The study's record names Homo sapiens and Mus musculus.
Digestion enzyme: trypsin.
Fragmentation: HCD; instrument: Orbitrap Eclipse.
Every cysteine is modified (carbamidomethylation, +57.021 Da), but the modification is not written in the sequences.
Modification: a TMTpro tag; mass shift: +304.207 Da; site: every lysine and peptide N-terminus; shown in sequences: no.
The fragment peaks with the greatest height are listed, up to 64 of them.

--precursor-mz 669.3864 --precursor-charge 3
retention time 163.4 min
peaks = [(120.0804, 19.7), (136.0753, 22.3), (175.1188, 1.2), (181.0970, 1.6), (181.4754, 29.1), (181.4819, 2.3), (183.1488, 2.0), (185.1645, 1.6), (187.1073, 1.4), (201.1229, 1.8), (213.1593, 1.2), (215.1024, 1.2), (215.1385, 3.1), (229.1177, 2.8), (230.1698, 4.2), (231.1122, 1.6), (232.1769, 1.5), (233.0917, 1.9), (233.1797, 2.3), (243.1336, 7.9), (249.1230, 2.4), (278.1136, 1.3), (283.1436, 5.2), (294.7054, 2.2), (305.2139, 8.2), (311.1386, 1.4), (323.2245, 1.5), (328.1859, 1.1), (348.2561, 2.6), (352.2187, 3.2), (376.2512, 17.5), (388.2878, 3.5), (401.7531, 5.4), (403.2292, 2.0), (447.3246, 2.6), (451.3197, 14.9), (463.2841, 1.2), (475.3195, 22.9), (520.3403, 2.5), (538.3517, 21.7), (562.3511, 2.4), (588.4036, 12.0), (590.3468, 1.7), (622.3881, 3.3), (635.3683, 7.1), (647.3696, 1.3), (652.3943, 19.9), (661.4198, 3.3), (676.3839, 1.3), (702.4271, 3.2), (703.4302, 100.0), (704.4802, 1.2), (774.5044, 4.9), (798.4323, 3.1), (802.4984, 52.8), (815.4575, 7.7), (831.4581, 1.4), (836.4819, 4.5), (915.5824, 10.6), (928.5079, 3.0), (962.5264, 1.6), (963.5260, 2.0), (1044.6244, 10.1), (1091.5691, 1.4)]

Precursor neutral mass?
The value is 2005.137 Da, the product of (m/z − 1.00728) and 3.

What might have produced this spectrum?
AVLDVLEFYNSK
Reliability: 0.99
Other candidates: n/a

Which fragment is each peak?
120.0804,immonium F
136.0753,immonium Y
185.1645,internal VL-CO
187.1073,internal DV-CO
201.1229,internal LD-CO
213.1593,internal VL
215.1024,internal DV
215.1385,internal LE-CO
229.1177,internal LD
243.1336,internal LE
278.1136,internal YN
283.1436,internal FY-CO
305.2139,tag ion
311.1386,internal FY
328.1859,internal VLD
348.2561,a1
376.2512,b1
447.3246,a2
451.3197,y1
475.3195,b2
520.3403,y2-H2O
538.3517,y2
588.4036,b3
635.3683,y3-NH3
652.3943,y3
703.4302,b4
774.5044,a5
798.4323,y4-NH3
802.4984,b5
815.4575,y4
915.5824,b6
962.5264,y5
1044.6244,b7
1091.5691,y6